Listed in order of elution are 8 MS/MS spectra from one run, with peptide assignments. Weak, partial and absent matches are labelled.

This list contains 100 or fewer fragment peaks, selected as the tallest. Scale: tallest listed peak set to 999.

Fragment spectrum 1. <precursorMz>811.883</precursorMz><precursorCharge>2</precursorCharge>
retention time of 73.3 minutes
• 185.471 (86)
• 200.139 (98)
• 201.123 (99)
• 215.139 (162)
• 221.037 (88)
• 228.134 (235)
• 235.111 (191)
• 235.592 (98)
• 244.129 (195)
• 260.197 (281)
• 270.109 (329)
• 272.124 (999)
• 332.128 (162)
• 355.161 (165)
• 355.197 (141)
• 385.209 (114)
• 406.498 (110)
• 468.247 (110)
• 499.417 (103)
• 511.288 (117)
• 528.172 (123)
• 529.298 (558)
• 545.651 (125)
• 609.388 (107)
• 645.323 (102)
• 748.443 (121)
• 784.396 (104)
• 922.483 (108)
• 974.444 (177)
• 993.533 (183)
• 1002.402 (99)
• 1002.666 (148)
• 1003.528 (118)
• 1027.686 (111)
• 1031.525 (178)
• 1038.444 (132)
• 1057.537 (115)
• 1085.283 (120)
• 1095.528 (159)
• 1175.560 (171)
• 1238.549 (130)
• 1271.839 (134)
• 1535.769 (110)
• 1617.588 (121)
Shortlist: not identified

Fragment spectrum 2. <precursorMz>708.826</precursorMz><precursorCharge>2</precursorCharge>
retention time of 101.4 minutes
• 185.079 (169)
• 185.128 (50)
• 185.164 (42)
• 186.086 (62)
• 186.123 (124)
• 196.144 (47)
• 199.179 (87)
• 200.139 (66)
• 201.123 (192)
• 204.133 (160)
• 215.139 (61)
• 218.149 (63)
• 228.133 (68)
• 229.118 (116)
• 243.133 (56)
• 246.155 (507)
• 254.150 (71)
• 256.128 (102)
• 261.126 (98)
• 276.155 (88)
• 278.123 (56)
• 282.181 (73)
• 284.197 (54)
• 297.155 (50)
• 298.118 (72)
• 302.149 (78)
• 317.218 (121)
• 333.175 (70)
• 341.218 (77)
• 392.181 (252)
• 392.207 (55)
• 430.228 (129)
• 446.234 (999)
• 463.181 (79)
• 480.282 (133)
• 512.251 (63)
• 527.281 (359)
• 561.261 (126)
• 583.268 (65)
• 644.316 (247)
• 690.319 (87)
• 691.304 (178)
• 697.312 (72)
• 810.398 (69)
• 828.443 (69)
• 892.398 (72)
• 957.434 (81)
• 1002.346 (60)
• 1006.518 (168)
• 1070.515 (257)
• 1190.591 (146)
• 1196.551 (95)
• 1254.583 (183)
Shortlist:
- GVPGNSFAFAM[Oxidation]M[Oxidation]R, probability 60%
Ions assigned: b3 at 254.150, b6 at 512.251, y11-CH4SO at 1196.551

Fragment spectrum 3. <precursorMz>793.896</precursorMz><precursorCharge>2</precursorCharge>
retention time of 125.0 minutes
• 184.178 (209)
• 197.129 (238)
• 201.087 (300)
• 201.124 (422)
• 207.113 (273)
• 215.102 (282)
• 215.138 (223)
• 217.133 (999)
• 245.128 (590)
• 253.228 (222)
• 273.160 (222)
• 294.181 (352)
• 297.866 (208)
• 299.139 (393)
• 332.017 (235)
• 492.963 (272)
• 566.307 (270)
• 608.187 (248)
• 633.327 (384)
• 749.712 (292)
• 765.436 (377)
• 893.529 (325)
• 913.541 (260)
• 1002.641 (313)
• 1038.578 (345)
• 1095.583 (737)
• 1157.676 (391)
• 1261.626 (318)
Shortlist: no peptide assigned

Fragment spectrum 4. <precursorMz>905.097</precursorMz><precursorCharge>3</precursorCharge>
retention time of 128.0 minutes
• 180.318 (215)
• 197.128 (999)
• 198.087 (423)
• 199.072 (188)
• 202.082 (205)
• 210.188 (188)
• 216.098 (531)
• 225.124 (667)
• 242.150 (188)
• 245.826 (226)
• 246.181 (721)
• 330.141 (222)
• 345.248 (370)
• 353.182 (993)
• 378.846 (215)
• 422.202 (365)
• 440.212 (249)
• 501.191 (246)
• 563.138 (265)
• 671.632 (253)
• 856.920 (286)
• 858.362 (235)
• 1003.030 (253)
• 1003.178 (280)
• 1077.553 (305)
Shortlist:
- [Gln->pyro-Glu]-QIQSTNSQMTSGDFKDFNENIVVK, probability 90%
Theoretical neutral mass: 2712.2701 Da | Matched intensity: 72% | Cleavages seen: 7 of 23 | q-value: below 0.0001
Ions assigned: a2 at 197.128, int. QS-H2O at 198.087, int. NS at 202.082, int. QS at 216.098, b2 at 225.124, int. IQ at 242.150, y2 at 246.181, int. NSQ at 330.141, y3 at 345.248, b3 at 353.182, b4-H2O at 422.202, b4 at 440.212, y15++ at 856.920, y9 at 1077.553

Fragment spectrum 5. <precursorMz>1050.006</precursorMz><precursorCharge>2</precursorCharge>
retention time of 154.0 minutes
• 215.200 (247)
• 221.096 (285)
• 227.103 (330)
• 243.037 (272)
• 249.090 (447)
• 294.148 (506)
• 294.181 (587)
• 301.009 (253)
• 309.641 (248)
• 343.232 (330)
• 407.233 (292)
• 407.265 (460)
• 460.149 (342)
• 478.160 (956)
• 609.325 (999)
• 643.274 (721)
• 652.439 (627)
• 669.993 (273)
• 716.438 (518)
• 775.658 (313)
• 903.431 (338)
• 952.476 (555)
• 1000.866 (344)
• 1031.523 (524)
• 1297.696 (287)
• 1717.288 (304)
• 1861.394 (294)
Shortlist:
- M[Oxidation]TNDIFDISDNTPLVLM[Oxidation]K, probability 90%
Theoretical neutral mass: 2097.9962 Da | Matched intensity: 39% | Cleavages seen: 5 of 17 | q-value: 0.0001
Ions assigned: a2 at 221.096, b2 at 249.090, y2 at 294.148, y3-CH4SO at 343.232, y3 at 407.233, b4-H2O at 460.149, b4 at 478.160, y6-CH4SO at 652.439, y6 at 716.438, y12-CH4SO at 1297.696

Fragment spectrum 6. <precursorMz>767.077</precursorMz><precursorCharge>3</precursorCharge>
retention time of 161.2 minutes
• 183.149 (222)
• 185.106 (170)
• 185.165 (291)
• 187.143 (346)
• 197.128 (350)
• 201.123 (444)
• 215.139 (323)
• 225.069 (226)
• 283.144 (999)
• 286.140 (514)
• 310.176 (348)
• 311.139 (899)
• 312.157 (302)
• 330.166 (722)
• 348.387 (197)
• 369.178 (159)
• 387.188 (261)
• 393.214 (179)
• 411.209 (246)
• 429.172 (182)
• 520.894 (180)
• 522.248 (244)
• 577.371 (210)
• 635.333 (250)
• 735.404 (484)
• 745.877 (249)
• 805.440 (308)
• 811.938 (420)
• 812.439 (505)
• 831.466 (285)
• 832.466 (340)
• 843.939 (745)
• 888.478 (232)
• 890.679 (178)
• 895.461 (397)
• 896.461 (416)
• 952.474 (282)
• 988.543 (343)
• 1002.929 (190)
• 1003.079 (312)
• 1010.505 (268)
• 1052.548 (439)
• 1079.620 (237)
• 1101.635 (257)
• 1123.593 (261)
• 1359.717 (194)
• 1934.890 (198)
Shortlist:
- ITDIGIPVMGHLGLM[Oxidation]PQSIYK, probability 90%
Theoretical neutral mass: 2298.2116 Da | Matched intensity: 46% | Cleavages seen: 8 of 20 | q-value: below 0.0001
Ions assigned: a2 at 187.143, b2-H2O at 197.128, b2 at 215.139, int. DIG at 286.140, y2 at 310.176, b3-H2O at 312.157, b3 at 330.166, int. TDIG at 387.188, int. PVMGH at 522.248, int. PVMGHL at 635.333, y6 at 735.404, y13++ at 745.877, y15-CH4SO++ at 811.938, y15-CH4SO++ M+1 at 812.439, y15++ at 843.939, y9-CH4SO at 988.543, y9 at 1052.548, y10-CH4SO at 1101.635, y12 at 1359.717

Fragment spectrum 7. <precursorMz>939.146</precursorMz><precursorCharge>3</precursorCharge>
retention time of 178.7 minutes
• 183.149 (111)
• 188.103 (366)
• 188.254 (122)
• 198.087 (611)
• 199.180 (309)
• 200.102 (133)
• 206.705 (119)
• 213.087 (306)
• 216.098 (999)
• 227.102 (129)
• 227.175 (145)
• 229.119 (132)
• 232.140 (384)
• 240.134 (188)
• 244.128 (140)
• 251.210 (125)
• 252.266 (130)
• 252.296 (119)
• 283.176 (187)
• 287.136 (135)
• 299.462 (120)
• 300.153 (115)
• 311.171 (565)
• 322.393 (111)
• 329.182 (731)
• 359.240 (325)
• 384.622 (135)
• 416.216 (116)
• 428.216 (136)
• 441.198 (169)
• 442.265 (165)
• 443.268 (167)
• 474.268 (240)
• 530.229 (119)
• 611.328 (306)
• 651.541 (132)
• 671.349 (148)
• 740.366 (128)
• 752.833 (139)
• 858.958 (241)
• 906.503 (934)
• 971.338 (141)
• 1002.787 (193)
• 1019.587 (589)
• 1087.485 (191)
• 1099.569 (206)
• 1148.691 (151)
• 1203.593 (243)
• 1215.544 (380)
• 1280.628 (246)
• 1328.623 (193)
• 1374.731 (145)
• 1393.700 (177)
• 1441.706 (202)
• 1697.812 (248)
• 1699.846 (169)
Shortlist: no peptide assigned
Seems to contain ions of: NTIIIM[Oxidation]TSNIGAQLIQSEMEHLEGR (3+), giving b2 at 216.098, y2 at 232.140, b3 at 329.182, b4 at 442.265, y4 at 474.268, y5 at 611.328, y6 at 740.366, y9 at 1087.485, y10 at 1215.544, y11 at 1328.623, y12 at 1441.706

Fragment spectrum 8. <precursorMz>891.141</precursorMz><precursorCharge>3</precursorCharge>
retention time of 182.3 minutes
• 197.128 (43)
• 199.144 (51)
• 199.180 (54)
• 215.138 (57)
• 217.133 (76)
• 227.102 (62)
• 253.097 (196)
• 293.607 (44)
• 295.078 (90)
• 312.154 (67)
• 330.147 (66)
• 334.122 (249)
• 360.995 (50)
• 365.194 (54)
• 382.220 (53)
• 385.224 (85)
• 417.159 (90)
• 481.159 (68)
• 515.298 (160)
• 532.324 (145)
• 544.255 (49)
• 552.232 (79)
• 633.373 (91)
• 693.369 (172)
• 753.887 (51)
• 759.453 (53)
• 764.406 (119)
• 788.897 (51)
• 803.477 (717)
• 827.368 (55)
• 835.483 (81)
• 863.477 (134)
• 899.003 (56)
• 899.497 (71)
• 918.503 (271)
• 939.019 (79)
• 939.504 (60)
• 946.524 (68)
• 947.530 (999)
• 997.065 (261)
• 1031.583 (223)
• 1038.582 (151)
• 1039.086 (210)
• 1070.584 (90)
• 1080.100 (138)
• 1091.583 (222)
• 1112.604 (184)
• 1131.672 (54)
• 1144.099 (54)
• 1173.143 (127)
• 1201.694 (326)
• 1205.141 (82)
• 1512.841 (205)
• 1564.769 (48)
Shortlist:
- VVWM[Oxidation]M[Oxidation]VPAGRPVDAVIDGLTPFLR, probability 99%
Theoretical neutral mass: 2670.4026 Da | Matched intensity: 68% | Cleavages seen: 14 of 23 | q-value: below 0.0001
Ions assigned: int. VP at 197.128, b2 at 199.144, int. LT at 215.138, int. M[Oxidation]M[Oxidation] at 295.078, int. PVD at 312.154, int. WM[Oxidation] at 334.122, int. PAGR at 382.220, b3 at 385.224, int. WM[Oxidation]M[Oxidation] at 481.159, y4-NH3 at 515.298, y4 at 532.324, y5 at 633.373, y7 at 803.477, y16++ at 863.477, y17++ at 899.003, y17++ M+1 at 899.497, y8 at 918.503, y18-NH3++ at 939.019, y18++ at 947.530, y19++ at 997.065, y9 at 1031.583, y20-CH4SO++ at 1038.582, y20-CH4SO++ M+1 at 1039.086, y20++ at 1070.584, y21++ at 1144.099, y11 at 1201.694, y14 at 1512.841

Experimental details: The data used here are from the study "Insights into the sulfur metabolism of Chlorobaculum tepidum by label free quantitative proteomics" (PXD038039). Taxon: Chlorobaculum tepidum TLS. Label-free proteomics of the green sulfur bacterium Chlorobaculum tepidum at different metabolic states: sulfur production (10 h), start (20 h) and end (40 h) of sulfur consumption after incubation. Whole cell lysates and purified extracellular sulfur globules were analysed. Sample details: material: whole cell lysate; time: 40 hours post incubation. The enzyme used for digestion was trypsin. Fragmented using HCD.